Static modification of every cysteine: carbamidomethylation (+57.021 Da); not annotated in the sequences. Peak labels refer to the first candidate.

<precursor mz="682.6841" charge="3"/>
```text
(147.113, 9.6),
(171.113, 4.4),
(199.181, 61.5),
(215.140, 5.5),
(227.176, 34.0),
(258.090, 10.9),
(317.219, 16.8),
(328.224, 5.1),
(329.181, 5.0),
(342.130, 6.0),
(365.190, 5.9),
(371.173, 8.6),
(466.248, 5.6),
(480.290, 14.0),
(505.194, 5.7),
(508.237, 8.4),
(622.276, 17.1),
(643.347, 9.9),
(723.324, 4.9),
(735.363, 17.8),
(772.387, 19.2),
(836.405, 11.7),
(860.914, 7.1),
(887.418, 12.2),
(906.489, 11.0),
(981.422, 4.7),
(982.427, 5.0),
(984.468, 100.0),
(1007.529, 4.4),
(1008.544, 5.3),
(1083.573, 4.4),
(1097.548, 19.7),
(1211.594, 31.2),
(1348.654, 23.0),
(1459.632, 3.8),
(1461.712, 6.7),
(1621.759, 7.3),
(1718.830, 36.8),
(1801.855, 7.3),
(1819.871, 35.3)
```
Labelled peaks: y1 at 147.113; int. GL at 171.113; a2 at 199.181; int. LT at 215.140; b2 at 227.176; int. PC at 258.090; y3 at 317.219; b3 at 328.224; int. PDE at 342.130; int. LHN at 365.190; int. PCL at 371.173; b8-H2O++ at 466.248; y4 at 480.290; int. PDEY at 505.194; int. PCLH at 508.237; int. PCLHN at 622.276; y5 at 643.347; int. PCLHNL at 735.363; y6 at 772.387; y7 at 887.418; y8 at 984.468; y9 at 1097.548; y10 at 1211.594; y11 at 1348.654; y13 at 1621.759; y14 at 1718.830; y15-H2O at 1801.855; y15 at 1819.871
Possible sequences: {"LLTPCLHNLPDEYYGLK": 0.99}
PTMs: only the fixed ones | Molecular formula: C94H144N22O27S | Theoretical neutral mass: 2045.0292 Da | Bonds covered: 13 of 16 | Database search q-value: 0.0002 | Protein: Lysine--tRNA ligase (BJF96_g2859, A0A2J8CAE0) | Position in protein: 217-233 | Order taken from the database: C5-L6, G15-L16

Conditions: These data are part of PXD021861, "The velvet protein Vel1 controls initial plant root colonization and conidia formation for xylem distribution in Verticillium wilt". Biological source: Verticillium dahliae JR2. Cleavage enzyme: trypsin. For these measurements the instrument was Q Exactive HF. Fragment peaks have been charge-reduced to 1+ wherever their charge could be determined.